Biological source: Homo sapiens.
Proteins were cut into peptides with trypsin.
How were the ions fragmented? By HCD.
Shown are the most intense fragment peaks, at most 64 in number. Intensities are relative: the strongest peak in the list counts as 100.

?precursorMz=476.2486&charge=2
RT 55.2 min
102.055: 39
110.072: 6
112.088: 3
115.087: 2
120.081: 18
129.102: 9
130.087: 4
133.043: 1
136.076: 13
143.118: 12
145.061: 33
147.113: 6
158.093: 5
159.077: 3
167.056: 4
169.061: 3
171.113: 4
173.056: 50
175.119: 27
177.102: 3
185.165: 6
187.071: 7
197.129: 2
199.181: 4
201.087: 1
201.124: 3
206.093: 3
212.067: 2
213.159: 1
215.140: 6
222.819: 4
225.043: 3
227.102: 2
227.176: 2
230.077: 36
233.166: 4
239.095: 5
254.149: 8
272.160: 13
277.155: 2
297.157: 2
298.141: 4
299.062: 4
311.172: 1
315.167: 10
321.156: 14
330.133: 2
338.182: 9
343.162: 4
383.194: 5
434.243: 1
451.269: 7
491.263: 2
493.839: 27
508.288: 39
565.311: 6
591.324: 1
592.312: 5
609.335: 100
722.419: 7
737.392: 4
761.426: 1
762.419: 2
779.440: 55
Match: [+43.0058]-EGITGLYR - 0.99
Modifications: carbamylation on the N-terminus | Chemical formula: C41H66N12O14 | Calculated monoisotopic mass: 950.4821 Da | Intensity explained: 77% | Residues whose order the peaks leave open: none
Peak identities:
- 102.055: imm E
- 112.088: imm R-NH3
- 136.076: imm Y
- 143.118: int(GI-CO)
- 145.061: a1
- 158.093: y1-NH3
- 159.077: int(TG)
- 171.113: int(GI)
- 173.056: b1
- 175.119: y1
- 197.129: int(IT-H2O)
- 212.067: b2-H2O
- 215.140: int(IT)
- 230.077: b2
- 254.149: int(GIT-H2O)
- 272.160: int(GIT)
- 277.155: int(LY)
- 315.167: a3
- 321.156: y2-NH3
- 338.182: y2
- 343.162: b3
- 434.243: y3-NH3
- 451.269: y3
- 491.263: y4-NH3
- 508.288: y4
- 591.324: y5-H2O
- 592.312: y5-NH3
- 609.335: y5
- 722.419: y6
- 761.426: y7-H2O
- 762.419: y7-NH3
- 779.440: y7